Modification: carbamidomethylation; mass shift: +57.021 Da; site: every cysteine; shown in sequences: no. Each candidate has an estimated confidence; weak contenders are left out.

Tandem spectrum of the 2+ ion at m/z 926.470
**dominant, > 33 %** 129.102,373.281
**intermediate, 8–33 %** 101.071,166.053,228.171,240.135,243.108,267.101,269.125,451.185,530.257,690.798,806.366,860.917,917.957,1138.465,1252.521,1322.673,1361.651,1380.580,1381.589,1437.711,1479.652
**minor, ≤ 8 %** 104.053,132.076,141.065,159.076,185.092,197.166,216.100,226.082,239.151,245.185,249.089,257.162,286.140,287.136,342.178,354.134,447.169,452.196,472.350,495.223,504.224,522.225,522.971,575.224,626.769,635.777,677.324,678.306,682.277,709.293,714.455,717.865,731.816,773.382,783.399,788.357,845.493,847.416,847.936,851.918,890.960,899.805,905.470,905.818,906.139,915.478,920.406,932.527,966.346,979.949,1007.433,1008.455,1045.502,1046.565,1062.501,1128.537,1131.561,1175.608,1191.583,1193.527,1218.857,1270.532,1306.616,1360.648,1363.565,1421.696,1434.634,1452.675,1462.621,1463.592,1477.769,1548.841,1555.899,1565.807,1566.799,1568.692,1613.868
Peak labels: 245.185: y2, 373.281: y3, 472.350: y4, 714.455: y6, 845.493: y7, 932.527: y8, 1046.565: y9, 1175.608: y10, 1322.673: y11, 1437.711: y12, 1565.807: y13, 783.399: y13++, 847.416: y14++, 890.960: y15++, 159.076: b2, 287.136: b3, 530.257: b5, 677.324: b6, 806.366: b7, 920.406: b8, 1007.433: b9, 504.224: b9++, 1138.465: b10, 1252.521: b11, 626.769: b11++, 1380.580: b12, 690.798: b12++, 1479.652: b13, 860.917: b15++, 141.065: b2-H2O, 269.125: b3-H2O, 788.357: b7-H2O, 452.196: b8-NH3++, 495.223: b9-H2O++, 1363.565: b12-NH3, 682.277: b12-NH3++, 1462.621: b13-NH3, 731.816: b13-NH3++, 851.918: b15-H2O++, 917.957: precursor-NH3++, 228.171: internal VK, 243.108: internal NQ, 257.162: internal QK, 342.178: internal NQV, 101.071: immonium Q, 104.053: immonium M, 1381.589: b12 isotope, 1566.799: y13 isotope
Best candidate: ASQKDFENSMNQVKLL
Confidence: secure, 99%
Theoretical neutral mass: 1850.9196 Da | Taxon: Homo sapiens | Measured neutral mass: 1850.925 Da

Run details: This one is from Homo sapiens. The data were collected using HCD fragmentation.